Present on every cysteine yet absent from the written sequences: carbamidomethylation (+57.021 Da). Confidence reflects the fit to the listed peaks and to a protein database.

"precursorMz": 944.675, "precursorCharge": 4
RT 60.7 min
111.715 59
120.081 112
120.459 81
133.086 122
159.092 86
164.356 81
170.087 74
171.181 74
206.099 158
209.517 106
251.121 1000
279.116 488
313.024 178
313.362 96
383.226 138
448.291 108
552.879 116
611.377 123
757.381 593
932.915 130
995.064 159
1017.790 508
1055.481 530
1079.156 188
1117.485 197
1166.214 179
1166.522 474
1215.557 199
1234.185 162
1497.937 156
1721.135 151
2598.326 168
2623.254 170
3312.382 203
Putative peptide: MFFDALYDEDVVKEDAFYSWESSKDPAEQQGK picked at isotope +1
Estimated confidence: low
Peak assignments:
- y7, 757.38
- y30(3+), 1166.21
- b2, 279.12
- a2, 251.12
- Imm-F, 120.08
- Imm-W, 159.09

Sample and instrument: Biological source: Homo sapiens. enzyme=trypsin. Fragmentation was carried out by HCD.